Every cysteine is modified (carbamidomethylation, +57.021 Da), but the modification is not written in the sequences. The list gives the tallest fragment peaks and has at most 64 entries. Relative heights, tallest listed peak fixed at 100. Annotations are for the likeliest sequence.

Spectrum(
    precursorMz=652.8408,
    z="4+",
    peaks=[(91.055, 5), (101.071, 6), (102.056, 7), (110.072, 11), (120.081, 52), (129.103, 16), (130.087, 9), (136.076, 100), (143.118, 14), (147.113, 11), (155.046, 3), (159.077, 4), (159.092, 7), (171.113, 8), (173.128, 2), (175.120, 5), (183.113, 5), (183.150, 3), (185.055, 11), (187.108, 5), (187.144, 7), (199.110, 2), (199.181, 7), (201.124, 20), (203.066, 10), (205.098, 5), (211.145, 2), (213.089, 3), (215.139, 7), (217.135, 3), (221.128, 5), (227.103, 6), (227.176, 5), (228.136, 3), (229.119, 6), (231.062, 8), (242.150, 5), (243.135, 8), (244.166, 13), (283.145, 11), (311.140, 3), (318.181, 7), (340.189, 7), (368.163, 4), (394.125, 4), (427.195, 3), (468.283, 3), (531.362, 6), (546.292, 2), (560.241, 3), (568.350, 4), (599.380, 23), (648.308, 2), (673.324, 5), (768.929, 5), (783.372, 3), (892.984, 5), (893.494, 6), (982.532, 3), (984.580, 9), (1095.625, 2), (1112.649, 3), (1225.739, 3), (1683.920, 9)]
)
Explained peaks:
- y1, 147.113
- y3++, 187.144
- y5, 599.380
- y8, 984.580
- y9, 1112.649
- y10, 1225.739
- y13++, 768.929
- y14, 1683.920
- y15++, 892.984
- b2, 231.062
- b3, 394.125
- y1-H2O, 129.103
- y1-NH3, 130.087
- y9-NH3, 1095.625
- a2, 203.066
- internal GL-CO, 143.118
- internal GL, 171.113
- internal PE-CO, 199.110
- internal LI-CO, 199.181
- internal FG, 205.098
- internal IT, 215.139
- internal PE, 227.103
- internal LI, 227.176
- internal IQ, 242.150
- internal EL, 243.135
- internal YF-CO, 283.145
- internal YF, 311.140
- internal FGL, 318.181
- internal PEL, 340.189
- internal YFG, 368.163
- internal KPEL, 468.283
- imm Q, 101.071
- imm E, 102.056
- imm H, 110.072
- imm F, 120.081
- imm Y, 136.076
- imm W, 159.092
Interpretation: DDYFGLITFSSHIQAWKPELLK [99%]
Monoisotopic mass: 2607.3373 Da
Share of listed intensity explained: 75%
Cleavages seen: 11 of 21
Protein's organism: Danio rerio

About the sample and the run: Material from Danio rerio was analysed. Conditions of this sample: material: regenerating mandible tissue. The protease here was trypsin. Which instrument? Q Exactive HF. The peak lists were processed by MaxQuant, which moves fragments of known charge to their 1+ m/z.